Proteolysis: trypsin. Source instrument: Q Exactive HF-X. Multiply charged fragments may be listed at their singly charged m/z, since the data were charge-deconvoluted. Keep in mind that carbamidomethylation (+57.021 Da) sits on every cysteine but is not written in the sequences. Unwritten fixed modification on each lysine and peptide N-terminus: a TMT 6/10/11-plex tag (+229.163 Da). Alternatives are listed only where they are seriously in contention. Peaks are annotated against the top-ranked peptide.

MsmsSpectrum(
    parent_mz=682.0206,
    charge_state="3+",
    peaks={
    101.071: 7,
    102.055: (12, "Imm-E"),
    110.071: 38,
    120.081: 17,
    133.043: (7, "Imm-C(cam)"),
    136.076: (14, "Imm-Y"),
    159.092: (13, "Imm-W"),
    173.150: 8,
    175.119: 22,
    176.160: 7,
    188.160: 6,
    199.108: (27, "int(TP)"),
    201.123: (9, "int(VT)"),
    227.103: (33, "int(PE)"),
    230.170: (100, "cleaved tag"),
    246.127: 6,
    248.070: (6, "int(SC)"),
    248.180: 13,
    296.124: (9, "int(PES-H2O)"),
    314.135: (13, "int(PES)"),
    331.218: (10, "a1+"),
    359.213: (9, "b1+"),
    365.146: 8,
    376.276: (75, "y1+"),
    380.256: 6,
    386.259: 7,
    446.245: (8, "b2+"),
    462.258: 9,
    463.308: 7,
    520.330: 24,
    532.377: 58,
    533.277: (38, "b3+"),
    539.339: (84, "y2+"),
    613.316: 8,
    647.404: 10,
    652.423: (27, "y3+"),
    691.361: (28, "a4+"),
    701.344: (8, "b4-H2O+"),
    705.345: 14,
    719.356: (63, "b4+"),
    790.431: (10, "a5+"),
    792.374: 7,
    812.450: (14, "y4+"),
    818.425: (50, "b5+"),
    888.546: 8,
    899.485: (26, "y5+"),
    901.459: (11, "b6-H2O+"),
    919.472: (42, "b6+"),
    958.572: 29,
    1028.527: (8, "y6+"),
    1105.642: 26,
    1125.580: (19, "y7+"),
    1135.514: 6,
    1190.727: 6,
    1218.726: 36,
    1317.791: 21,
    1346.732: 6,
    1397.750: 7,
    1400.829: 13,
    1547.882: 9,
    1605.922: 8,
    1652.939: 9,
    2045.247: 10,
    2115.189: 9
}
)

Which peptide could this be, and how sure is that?
ESSWVTPESCLYK
Probability: 0.99

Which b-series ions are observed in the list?
b1, b2, b3, b4, b5 and b6.

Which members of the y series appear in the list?
y1, y2, y3, y4, y5, y6 and y7.

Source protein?
Ras GTPase-activating-like protein IQGAP2 (IQGAP2, Q13576), residues 619 to 631.